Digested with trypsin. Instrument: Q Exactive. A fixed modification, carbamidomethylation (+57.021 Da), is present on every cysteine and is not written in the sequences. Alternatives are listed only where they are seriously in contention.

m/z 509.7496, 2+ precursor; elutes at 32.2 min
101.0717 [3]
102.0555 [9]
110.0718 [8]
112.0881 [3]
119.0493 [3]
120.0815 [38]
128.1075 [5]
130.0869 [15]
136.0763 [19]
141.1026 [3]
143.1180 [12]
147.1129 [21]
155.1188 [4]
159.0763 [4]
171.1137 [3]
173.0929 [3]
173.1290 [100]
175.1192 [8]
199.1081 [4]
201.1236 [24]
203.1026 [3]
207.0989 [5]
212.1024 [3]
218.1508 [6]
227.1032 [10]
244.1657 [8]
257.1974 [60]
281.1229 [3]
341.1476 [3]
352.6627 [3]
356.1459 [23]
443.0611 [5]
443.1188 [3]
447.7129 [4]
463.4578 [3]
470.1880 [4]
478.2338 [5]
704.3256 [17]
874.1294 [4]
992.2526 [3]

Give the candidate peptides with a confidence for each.
SLNPEEMAK
Certainty: 99%

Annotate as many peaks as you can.
102.0555 immonium E; 130.0869 y1-NH3; 147.1129 y1; 173.1290 a2; 199.1081 int. PE-CO; 201.1236 b2; 212.1024 int. NP; 218.1508 y2; 227.1032 int. PE; 341.1476 int. NPE; 352.6627 y6++; 356.1459 int. PEE; 470.1880 int. NPEE; 478.2338 y4; 704.3256 y6

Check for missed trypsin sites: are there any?
The peptide contains none.

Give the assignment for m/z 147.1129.
The peak at m/z 147.1129 belongs to y1, i.e. the last residue (K), charge 1+.